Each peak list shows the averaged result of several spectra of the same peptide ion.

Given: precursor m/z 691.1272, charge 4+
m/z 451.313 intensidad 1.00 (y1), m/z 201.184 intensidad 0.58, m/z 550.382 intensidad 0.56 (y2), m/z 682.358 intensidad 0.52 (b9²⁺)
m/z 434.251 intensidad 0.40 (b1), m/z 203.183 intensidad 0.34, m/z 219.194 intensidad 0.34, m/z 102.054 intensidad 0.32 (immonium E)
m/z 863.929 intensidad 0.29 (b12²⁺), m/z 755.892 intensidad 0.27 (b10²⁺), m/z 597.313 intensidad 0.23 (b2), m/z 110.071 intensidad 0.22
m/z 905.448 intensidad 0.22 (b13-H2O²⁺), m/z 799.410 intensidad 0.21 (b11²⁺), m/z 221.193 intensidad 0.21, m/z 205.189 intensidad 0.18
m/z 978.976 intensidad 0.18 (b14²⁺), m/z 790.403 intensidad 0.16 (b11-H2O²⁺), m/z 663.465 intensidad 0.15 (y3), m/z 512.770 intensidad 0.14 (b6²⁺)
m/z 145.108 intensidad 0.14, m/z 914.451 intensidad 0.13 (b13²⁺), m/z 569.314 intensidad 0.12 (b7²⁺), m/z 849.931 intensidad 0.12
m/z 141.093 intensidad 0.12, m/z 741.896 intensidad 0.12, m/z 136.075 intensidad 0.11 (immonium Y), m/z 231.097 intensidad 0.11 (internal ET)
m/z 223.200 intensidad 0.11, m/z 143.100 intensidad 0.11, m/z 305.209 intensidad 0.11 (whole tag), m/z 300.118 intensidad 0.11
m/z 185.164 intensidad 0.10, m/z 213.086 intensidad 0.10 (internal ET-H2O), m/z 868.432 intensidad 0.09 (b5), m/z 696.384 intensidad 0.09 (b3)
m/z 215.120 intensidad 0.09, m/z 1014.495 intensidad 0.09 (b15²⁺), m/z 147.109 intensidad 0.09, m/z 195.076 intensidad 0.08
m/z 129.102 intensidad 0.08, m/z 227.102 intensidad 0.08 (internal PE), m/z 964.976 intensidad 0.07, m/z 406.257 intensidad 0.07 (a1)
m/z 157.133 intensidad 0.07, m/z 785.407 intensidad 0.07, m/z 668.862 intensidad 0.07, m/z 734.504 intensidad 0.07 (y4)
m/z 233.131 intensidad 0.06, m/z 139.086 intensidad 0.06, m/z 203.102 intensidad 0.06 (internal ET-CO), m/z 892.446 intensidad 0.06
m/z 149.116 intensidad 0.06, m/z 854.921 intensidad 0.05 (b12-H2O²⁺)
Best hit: [iTRAQ8plex]-EYVGDRLPEFSETEAALVK[iTRAQ8plex] [secure]
Calculated mass: 2760.4795 Da
Bond coverage: 16 of 18
Protein's organism: Arabidopsis thaliana
Order not fixed by the main ion series: G4-D5, P8-E9

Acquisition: Sample origin: Arabidopsis thaliana. Fragmentation = HCD.